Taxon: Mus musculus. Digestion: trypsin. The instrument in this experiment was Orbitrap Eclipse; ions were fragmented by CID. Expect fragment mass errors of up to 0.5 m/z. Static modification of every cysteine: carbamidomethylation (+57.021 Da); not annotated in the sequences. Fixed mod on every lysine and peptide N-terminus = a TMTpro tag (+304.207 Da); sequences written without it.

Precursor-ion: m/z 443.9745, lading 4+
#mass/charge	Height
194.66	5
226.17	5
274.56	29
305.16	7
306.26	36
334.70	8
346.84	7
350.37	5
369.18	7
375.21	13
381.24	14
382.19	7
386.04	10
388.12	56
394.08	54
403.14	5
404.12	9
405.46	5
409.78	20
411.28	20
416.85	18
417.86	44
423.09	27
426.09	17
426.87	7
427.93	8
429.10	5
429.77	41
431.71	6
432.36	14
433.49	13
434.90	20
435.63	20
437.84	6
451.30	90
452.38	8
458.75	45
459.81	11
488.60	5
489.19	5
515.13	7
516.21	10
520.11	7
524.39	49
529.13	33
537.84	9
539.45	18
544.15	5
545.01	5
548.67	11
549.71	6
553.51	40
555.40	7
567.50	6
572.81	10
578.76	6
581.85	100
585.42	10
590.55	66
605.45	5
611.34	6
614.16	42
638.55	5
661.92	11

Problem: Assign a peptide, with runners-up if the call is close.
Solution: HEEFEEGCK
Reliability: 0.90
Other possibilities: none

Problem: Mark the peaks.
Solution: 451.30: y1, 611.34: y2, 306.26: y2++, 334.70: y3++, 553.51: b6++, 581.85: b7++, 661.92: b8++, 572.81: b7-H2O++, 452.38: y1 13C

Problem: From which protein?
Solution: Glyoxalase domain-containing protein 4 (Glod4, Q9CPV4), residues 34 to 42.